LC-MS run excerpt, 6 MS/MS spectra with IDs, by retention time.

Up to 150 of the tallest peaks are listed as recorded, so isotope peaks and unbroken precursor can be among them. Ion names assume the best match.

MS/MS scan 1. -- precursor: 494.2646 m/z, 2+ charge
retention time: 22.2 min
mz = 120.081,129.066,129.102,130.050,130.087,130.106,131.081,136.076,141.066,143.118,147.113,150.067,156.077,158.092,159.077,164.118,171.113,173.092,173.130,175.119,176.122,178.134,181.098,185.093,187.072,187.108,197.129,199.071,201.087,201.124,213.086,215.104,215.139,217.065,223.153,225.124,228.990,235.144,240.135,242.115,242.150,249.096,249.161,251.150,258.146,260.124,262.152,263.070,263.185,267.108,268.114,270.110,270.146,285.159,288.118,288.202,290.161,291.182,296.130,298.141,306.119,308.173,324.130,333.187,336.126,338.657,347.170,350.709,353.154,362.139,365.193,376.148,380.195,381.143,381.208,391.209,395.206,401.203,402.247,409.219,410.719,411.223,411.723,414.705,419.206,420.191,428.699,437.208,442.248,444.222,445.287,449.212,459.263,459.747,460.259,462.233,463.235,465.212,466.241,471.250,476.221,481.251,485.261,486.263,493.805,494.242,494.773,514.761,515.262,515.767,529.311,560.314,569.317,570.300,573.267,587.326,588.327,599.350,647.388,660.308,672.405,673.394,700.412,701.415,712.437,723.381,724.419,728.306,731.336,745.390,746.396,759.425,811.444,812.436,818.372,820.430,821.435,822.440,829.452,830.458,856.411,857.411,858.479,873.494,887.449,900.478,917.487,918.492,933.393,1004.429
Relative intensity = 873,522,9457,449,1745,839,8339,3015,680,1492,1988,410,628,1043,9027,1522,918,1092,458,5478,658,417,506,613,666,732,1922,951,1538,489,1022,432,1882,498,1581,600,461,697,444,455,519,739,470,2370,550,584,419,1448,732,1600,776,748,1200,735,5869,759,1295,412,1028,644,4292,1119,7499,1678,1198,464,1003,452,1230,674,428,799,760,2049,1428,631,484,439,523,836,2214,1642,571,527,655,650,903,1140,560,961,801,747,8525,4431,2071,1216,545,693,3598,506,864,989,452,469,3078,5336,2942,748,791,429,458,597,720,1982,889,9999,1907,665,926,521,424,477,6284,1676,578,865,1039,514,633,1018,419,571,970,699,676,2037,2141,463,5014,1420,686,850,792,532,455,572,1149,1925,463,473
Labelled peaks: 175.119 y1 +R, 288.202 y2 +I, 402.247 y3 +N, 459.263 y4 +G, 587.326 y5 +Q, 700.412 y6 +I, 350.709 y6^2, 829.452 y7 +E, 900.478 y8 +A, 159.077 b2 +SA, 288.118 b3 +E, 401.203 b4 +I, 158.092 y1-NH3, 442.248 y4-NH3, 570.300 y5-NH3, 811.444 y7-H2O, 812.436 y7-NH3, 141.066 b2-H2O, 270.110 b3-H2O, 131.081 a2, 260.124 a3, 485.261 prec-H2O^2, 176.122 y1 isotope, 588.327 y5 isotope, 701.415 y6 isotope, 830.458 y7 isotope
Possible identities:
1. SAEIQGNIR 99%
Chemical formula: C40H70N14O15 | Mass error: +0.1 ppm | Order not shown by the fragments: none

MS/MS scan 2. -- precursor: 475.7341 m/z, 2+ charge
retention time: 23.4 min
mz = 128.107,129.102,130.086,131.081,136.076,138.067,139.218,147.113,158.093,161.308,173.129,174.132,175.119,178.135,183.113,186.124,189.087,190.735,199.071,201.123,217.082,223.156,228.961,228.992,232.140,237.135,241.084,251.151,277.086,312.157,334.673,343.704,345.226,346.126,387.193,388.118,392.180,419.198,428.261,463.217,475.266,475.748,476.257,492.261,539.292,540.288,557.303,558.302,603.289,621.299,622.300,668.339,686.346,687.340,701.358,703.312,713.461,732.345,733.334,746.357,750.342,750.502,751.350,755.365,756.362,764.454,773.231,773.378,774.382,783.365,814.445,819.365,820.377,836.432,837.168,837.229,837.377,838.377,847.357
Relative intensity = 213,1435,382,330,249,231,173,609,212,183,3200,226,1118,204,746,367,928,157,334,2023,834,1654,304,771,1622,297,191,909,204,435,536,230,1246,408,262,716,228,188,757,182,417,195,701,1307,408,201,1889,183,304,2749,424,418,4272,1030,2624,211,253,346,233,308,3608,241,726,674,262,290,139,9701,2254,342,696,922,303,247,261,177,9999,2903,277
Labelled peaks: 175.119 y1 +R, 232.140 y2 +G, 345.226 y3 +L, 492.261 y4 +M(+15.99), 621.299 y5 +E, 750.342 y6 +E, 837.377 y7 +S, 419.198 y7^2, 201.123 b2 +IS, 158.093 y1-NH3, 428.261 y4-CH4SO, 557.303 y5-CH4SO, 603.289 y5-H2O, 686.346 y6-CH4SO, 732.345 y6-H2O, 773.378 y7-CH4SO, 819.365 y7-H2O, 387.193 y7-CH4SO^2, 183.113 b2-H2O, 312.157 b3-H2O, 173.129 a2, 189.087 int(SE-CO), 199.071 int(SE-H2O), 217.082 int(SE), 277.086 int(EM(+15.99)), 346.126 int(SEE), 174.132 a2 isotope, 558.302 y5-CH4SO isotope, 622.300 y5 isotope, 751.350 y6 isotope, 774.382 y7-CH4SO isotope, 838.377 y7 isotope
Possible identities:
1. ISEEM(+15.99)LGR 99%
Chemical formula: C38H67N11O15S | Mass error: -0.2 ppm | Order not shown by the fragments: none

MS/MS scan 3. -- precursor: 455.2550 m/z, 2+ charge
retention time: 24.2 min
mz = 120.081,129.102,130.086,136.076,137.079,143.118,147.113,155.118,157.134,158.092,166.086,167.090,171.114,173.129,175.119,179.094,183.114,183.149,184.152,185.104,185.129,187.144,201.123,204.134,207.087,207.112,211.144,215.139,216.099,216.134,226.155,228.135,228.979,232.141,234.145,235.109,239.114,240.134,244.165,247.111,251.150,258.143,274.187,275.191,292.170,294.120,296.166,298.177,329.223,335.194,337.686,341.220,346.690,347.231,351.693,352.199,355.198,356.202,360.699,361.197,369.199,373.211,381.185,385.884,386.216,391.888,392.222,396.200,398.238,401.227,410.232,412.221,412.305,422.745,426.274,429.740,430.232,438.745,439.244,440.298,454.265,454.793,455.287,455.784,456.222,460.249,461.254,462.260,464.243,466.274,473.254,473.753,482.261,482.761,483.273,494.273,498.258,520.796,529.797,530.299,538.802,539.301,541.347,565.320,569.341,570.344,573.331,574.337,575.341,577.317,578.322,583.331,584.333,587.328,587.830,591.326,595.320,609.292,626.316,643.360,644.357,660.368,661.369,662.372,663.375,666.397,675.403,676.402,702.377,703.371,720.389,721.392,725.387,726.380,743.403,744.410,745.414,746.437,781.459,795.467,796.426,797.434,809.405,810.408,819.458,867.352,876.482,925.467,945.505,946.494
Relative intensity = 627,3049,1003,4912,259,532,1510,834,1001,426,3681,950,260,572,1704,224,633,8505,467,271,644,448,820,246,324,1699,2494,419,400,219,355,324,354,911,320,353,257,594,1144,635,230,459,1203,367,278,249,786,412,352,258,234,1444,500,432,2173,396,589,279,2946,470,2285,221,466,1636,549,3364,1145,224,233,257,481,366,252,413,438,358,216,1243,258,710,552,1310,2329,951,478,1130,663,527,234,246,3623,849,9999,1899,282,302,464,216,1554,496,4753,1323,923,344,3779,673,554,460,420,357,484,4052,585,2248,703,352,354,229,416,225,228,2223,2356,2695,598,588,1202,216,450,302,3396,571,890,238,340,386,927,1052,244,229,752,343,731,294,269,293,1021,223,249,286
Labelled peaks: 147.113 y1 +K, 234.145 y2 +S, 335.194 y3 +T, 498.258 y4 +Y, 626.316 y5 +Q, 725.387 y6 +V, 796.426 y7 +A, 185.129 b2 +LA, 129.102 y1-H2O, 130.086 y1-NH3, 216.134 y2-H2O, 609.292 y5-NH3, 157.134 a2, 136.076 Y immonium, 137.079 Y immonium isotope, 797.434 y7 isotope
Possible identities:
1. LAVQYTSK 90%
Chemical formula: C41H68N10O13 | Mass error: -1.4 ppm | Order not shown by the fragments: none
Further peaks fit a co-eluting peptide: RLGIEPPK (2+), giving 244.165 y2, 341.220 y3, 440.298 b4, 569.341 b5, 666.397 b6

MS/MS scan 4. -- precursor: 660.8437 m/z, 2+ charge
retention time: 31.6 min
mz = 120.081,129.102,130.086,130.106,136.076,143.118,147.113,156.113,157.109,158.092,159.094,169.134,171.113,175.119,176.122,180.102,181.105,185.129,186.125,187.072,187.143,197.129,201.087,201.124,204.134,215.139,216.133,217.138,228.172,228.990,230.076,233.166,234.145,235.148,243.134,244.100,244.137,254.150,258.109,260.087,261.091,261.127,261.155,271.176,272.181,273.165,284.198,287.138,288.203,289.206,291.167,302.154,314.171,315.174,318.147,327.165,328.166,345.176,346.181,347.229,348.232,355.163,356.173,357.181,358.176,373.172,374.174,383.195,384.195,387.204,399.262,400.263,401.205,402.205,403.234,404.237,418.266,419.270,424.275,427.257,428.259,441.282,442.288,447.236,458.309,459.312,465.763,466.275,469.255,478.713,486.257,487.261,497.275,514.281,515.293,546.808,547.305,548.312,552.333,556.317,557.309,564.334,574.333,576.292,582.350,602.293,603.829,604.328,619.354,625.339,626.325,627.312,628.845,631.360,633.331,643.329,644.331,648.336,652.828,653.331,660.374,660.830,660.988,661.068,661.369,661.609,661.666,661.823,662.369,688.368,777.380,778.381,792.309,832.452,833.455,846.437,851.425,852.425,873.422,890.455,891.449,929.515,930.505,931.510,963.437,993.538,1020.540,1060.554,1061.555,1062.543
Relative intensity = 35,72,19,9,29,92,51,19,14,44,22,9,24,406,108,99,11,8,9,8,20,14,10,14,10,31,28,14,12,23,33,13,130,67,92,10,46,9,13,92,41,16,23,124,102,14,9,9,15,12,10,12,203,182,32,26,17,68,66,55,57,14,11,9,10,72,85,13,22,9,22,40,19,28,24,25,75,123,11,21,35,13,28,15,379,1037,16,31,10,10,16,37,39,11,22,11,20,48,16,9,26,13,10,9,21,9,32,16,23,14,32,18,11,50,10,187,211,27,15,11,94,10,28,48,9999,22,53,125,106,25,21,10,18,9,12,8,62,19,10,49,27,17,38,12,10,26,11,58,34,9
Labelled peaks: 147.113 y1 +K, 204.134 y2 +G, 291.167 y3 +S, 648.336 y6 +TQQ, 777.380 y7 +E, 890.455 y8 +L, 1060.554 y10 +GI, 261.127 b2 +LM(+15.99), 318.147 b3 +G, 129.102 y1-H2O, 130.086 y1-NH3, 186.125 y2-H2O, 402.205 y4-NH3, 873.422 y8-NH3, 197.129 b2-CH4SO, 254.150 b3-CH4SO, 628.845 prec-CH4SO^2, 130.106 y1-H2O isotope, 778.381 y7 isotope, 1061.555 y10 isotope
Possible identities:
1. LM(+15.99)GILETQQSGK 90%
Chemical formula: C55H97N15O20S | Mass error: -2.0 ppm | Order not shown by the fragments: L1-M2, T7-Q9

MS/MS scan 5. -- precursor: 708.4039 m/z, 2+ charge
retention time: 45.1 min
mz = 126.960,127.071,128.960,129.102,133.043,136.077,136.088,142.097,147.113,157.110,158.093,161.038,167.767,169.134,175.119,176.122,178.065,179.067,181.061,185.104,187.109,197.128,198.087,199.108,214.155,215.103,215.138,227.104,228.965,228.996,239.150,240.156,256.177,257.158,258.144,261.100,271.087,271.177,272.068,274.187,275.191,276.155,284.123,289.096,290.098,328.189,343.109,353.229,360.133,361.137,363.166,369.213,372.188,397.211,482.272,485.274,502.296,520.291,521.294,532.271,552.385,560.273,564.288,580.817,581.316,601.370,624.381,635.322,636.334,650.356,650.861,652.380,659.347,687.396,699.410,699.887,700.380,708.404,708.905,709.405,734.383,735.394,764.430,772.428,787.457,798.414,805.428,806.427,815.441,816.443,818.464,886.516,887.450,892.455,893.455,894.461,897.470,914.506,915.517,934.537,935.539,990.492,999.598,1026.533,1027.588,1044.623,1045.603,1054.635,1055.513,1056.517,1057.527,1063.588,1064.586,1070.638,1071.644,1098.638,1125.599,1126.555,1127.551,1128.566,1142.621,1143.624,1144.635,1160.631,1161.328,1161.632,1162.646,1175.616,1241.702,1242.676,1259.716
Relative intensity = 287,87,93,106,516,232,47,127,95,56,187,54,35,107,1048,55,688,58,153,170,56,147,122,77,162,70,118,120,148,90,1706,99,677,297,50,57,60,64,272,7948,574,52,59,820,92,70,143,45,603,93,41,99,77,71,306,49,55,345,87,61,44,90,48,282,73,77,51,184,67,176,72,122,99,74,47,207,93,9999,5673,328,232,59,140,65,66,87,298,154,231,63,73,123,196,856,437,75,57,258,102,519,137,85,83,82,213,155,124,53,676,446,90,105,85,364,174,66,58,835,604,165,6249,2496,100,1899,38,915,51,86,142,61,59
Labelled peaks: 175.119 y1 +R, 274.187 y2 +V, 502.296 y4 +LD, 601.370 y5 +V, 764.430 y6 +Y, 934.537 y8 +GL, 1063.588 y9 +E, 1160.631 y10 +P, 580.817 y10^2, 256.177 b2 +VR, 353.229 b3 +P, 482.272 b4 +E, 652.380 b6 +GL, 815.441 b7 +Y, 914.506 b8 +V, 1027.588 b9 +L, 1142.621 b10 +D, 157.110 y1-H2O, 158.093 y1-NH3, 257.158 y2-NH3, 372.188 y3-NH3, 485.274 y4-NH3, 650.356 y11-NH3^2, 239.150 b2-NH3, 798.414 b7-NH3, 1125.599 b10-NH3, 624.381 a6, 886.516 a8, 999.598 a9, 699.887 prec-NH3^2, 708.404 prec^2, 187.109 int(DV-CO), 199.108 int(PE-CO), 215.103 int(DV), 227.104 int(PE), 284.123 int(PEG), 328.189 int(VLD), 397.211 int(PEGL), 560.273 int(PEGLY), 136.077 Y immonium, 176.122 y1 isotope, 240.156 b2-NH3 isotope, 275.191 y2 isotope, 581.316 y10^2 isotope, 650.861 y11-NH3^2 isotope, 708.905 prec^2 isotope, 709.405 prec^2 2nd isotope, 816.443 b7 isotope, 915.517 b8 isotope, 935.539 y8 isotope, 1064.586 y9 isotope, 1143.624 b10 isotope, 1144.635 b10 2nd isotope, 1161.632 y10 isotope
Possible identities:
1. VRPEGLYVLDVR 99%
Chemical formula: C64H106N18O18 | Mass error: -0.0 ppm | Order not shown by the fragments: V1-R2, G5-L6

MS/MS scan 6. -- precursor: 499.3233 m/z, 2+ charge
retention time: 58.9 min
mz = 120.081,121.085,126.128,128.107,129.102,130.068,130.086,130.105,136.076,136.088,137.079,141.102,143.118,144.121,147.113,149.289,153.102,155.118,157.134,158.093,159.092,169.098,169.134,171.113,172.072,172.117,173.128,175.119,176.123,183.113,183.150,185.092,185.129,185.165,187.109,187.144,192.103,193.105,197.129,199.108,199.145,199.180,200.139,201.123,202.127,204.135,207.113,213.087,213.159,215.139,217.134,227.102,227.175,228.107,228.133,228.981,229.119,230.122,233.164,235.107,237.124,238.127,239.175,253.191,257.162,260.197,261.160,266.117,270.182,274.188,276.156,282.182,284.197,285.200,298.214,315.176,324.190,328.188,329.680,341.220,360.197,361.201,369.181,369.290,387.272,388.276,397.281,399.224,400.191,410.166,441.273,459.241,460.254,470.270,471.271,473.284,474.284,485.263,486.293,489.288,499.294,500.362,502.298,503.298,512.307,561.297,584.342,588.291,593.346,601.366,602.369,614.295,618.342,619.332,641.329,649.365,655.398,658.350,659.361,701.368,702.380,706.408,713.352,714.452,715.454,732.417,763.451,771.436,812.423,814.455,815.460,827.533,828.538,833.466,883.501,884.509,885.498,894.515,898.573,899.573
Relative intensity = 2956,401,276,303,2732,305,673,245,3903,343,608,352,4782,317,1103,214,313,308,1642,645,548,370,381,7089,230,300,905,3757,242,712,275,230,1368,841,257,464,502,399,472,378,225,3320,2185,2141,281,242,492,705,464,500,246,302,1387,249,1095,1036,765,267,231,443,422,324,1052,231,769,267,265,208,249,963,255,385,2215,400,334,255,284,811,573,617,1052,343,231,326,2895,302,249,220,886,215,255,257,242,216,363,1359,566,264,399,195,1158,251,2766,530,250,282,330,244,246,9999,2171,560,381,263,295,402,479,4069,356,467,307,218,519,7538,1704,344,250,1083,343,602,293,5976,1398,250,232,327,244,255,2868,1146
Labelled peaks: 175.119 y1 +R, 274.188 y2 +V, 387.272 y3 +I, 502.298 y4 +D, 601.366 y5 +V, 714.452 y6 +I, 827.533 y7 +L, 898.573 y8 +A, 171.113 b2 +VA, 284.197 b3 +L, 397.281 b4 +I, 158.093 y1-NH3, 257.162 y2-NH3, 584.342 y5-NH3, 441.273 y8-NH3^2, 153.102 b2-H2O, 143.118 a2, 157.134 int(AL-CO), 185.129 int(AL), 185.165 int(IV-CO), 199.180 int(LI-CO), 201.123 int(DI-CO), 213.159 int(IV), 227.175 int(LI), 229.119 int(DI), 298.214 int(ALI), 328.188 int(IVD), 144.121 a2 isotope, 172.117 b2 isotope, 176.123 y1 isotope, 202.127 int(DI-CO) isotope, 230.122 int(DI) isotope, 285.200 b3 isotope, 388.276 y3 isotope, 503.298 y4 isotope, 602.369 y5 isotope, 715.454 y6 isotope, 828.538 y7 isotope, 899.573 y8 isotope
Possible identities:
1. VALIVDIVR 99%
Chemical formula: C46H84N12O12 | Mass error: -1.1 ppm | Order not shown by the fragments: none

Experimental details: Sample conditions: organism: Metallosphaera javensis; material: whole cells; treatment: none (host monoculture). The enzyme used for digestion was trypsin. Fragmentation: HCD; instrument: Orbitrap Exploris 480.